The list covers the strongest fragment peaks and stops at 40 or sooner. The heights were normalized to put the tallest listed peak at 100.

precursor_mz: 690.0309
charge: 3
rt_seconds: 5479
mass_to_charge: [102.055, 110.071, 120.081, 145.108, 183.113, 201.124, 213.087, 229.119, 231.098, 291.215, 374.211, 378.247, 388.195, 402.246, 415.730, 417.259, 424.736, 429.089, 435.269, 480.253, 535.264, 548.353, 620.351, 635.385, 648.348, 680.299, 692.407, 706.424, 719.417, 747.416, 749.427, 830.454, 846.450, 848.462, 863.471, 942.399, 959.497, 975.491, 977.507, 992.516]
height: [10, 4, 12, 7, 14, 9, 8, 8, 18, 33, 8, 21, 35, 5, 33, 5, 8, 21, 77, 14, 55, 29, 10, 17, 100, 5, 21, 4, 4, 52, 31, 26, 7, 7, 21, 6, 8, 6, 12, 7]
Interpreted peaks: y1 +K(itraq4) = 291.215, y2 +S = 378.247, y3 +G = 435.269, y4 +L = 548.353, y5 +S = 635.385, y6 +G = 692.407, y7 +G = 749.427, y8 +N = 863.471, y9 +E = 992.516, b3 +(itraq4)-GAD = 388.195, b4 +F = 535.264, b5 +L = 648.348, b6 +V = 747.416, b7 +T = 848.462, b8 +E = 977.507, y3-18 = 417.259, y8-17 = 846.450, y9-17 = 975.491, b7-18 = 830.454, b8-18 = 959.497, a5 = 620.351, a6 = 719.417, internal VT-18 = 183.113, internal VT = 201.124, internal TE-18 = 213.087, internal EV = 229.119, internal TE = 231.098, immonium E = 102.055, immonium F = 120.081, cleaved tag = 145.108
Candidates: {"(itraq4)-GADFLVTEVENGGSLGSK(itraq4)": "99%"}
PTMs: an iTRAQ 4-plex tag on the N-terminus and an iTRAQ 4-plex tag on K18; Formula: C84[13C]6H146N22[15N]2O31; Calculated mass: 2067.0728 Da; Precursor error: -0.9 ppm; Backbone bonds with an ion: 15 of 17; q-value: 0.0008; Protein match: Pyruvate kinase PKM (PKM, P14618); Organism: Homo sapiens; Measured neutral mass: 2067.071 Da; Stretches of unproven order: G1-D3

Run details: The sample originates from Homo sapiens. Quantitative proteomics comparing a metastatic clone of the colorectal cancer cell line HCT116 with its non-metastatic parent clone. Samples were iTRAQ 4-plex labelled (metastatic: 116/117. Experimental condition: strain: HCT116; material: cells; health: colorectal cancer; itraq mix: metastatic clone (116, 117) vs non-metastatic parent clone (114, 115). The digesting enzyme was trypsin. The measurements were made on LTQ Orbitrap Velos.